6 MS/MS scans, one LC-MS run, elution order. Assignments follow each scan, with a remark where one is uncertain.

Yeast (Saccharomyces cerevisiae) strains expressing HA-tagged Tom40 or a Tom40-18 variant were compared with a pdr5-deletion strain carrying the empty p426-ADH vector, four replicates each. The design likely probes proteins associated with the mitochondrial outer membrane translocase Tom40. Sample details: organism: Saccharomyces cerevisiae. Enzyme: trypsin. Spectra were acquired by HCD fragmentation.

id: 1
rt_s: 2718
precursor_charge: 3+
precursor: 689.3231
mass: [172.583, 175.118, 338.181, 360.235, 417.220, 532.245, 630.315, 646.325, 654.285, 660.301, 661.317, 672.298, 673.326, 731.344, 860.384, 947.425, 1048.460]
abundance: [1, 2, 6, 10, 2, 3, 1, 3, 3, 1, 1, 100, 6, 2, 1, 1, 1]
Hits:
* LHTNPQPTETSEAQN[Deamidated]QNR [0.80]
* LHTNPQPTETSEAQNQN[Deamidated]R [0.05]
Same sequence; the site is what is uncertain.
Observed mass: 2064.947 Da
Ions assigned for the first candidate: 175.118 is y1 | 417.220 is y3 | 532.245 is y4 | 660.301 is y5 | 731.344 is y6 | 860.384 is y7 | 947.425 is y8 | 1048.460 is y9

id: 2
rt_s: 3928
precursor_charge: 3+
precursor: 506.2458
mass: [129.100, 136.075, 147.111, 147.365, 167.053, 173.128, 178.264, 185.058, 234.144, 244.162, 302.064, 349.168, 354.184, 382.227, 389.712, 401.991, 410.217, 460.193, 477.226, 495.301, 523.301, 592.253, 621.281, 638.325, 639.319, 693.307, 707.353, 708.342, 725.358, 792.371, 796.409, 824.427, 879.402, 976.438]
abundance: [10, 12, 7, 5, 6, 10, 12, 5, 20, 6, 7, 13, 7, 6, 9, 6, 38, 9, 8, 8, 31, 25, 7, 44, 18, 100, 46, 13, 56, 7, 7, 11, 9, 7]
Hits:
* RD[Dehydrated]GVLDSVTDQDSK [0.85]
Formula: C61H101N19O26
Observed mass: 1515.716 Da
Residues the ladder does not order: R1-V4
Ions assigned: 129.100 is y1-H2O | 147.111 is y1 | 234.144 is y2 | 349.168 is y3 | 354.184 is b7-H2O++ | 410.217 is b4 | 477.226 is y4 | 495.301 is a5 | 523.301 is b5 | 592.253 is y5 | 638.325 is b6 | 693.307 is y6 | 707.353 is b7-H2O | 708.342 is b7-NH3 | 725.358 is b7 | 792.371 is y7 | 824.427 is b8 | 879.402 is y8 | 976.438 is y9-H2O

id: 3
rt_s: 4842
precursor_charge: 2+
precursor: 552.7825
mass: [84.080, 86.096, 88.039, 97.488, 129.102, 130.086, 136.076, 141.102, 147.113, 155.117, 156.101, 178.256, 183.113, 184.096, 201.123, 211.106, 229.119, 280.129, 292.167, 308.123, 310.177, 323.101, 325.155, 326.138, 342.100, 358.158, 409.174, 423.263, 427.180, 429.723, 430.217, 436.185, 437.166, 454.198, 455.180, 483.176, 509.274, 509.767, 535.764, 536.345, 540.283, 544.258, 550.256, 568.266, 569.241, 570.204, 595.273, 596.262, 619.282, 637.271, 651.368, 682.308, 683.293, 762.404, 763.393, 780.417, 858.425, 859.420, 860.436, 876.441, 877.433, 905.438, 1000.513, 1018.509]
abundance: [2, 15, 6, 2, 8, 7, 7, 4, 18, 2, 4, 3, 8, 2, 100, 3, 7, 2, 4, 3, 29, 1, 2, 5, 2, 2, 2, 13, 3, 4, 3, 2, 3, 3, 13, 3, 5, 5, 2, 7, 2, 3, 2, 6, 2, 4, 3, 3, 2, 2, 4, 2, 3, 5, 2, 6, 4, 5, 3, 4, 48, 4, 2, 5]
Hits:
* DINE[Dehydrated]DILYK [0.30]
Observed mass: 1103.550 Da
Ions assigned: 84.080 is imm(K-NH3) | 86.096 is imm(L/I) | 88.039 is a1 | 129.102 is y1-H2O | 130.086 is y1-NH3 | 136.076 is imm(Y) | 147.113 is y1 | 201.123 is a2 | 211.106 is b2-H2O | 229.119 is b2 | 292.167 is y2-H2O | 310.177 is y2 | 325.155 is b3-H2O | 326.138 is b3-NH3 | 423.263 is y3 | 429.723 is y7-H2O++ | 430.217 is y7-NH3++ | 436.185 is b4-H2O | 437.166 is b4-NH3 | 454.198 is b4 | 536.345 is y4 | 651.368 is y5 | 682.308 is b6 | 762.404 is y6 | 858.425 is y7-H2O | 859.420 is y7-NH3 | 876.441 is y7

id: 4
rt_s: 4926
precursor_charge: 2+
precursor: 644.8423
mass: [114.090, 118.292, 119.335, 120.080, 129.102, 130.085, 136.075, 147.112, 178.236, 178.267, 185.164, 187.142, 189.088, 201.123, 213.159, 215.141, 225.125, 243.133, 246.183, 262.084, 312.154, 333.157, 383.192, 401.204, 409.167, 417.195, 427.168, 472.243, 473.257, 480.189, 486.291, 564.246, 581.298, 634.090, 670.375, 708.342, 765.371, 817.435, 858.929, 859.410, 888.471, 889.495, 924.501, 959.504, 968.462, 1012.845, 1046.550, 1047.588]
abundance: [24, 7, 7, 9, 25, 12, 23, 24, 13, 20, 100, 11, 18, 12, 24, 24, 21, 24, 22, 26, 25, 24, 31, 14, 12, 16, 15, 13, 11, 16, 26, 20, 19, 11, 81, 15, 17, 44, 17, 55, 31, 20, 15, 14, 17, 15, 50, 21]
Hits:
* [Acetyl]-VTSAAFPSPIEK [0.85]
Formula: C59H93N13O19
Observed mass: 1287.670 Da
Residues the ladder does not order: V1-T2, P7-S8, P9-E11
Ions assigned: 114.090 is a1 | 120.080 is imm(F) | 129.102 is y1-H2O | 130.085 is y1-NH3 | 147.112 is y1 | 189.088 is int TS | 215.141 is a2 | 225.125 is b2-H2O | 243.133 is b2 | 312.154 is b3-H2O | 383.192 is b4-H2O | 401.204 is b4 | 472.243 is b5 | 486.291 is y4 | 670.375 is y6 | 817.435 is y7 | 888.471 is y8 | 959.504 is y9 | 1046.550 is y10

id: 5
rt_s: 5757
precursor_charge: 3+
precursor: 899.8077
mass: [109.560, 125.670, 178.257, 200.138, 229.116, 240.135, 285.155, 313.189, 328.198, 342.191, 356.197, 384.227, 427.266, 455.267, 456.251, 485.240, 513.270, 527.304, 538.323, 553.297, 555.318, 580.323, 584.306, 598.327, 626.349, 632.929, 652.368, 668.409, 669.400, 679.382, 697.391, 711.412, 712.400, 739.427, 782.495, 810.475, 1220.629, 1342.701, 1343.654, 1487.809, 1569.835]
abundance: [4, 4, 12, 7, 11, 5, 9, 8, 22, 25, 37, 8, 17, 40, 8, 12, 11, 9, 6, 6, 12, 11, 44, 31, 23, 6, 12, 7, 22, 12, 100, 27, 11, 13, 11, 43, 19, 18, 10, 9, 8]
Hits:
* PLSTPEYINNVIKDQDISLHSRR via the M+2 peak [0.25]
* LDLNLVDDIVGYTPLMWSFSLQR via the M+2 peak [0.10]
Another sequence also explains some of the peaks.
Observed mass: 2696.401 Da (M+2 peak)
Ions assigned for the first candidate: 555.318 is y4

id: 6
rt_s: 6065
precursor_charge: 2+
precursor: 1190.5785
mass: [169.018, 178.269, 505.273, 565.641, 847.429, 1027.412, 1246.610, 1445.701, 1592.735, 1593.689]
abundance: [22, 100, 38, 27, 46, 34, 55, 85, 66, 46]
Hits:
* LFANDNLFAQGNIDNDLSVSGR [0.60]
Observed mass: 2379.142 Da
Ions assigned: 505.273 is y5 | 847.429 is y8 | 1246.610 is y12 | 1445.701 is y14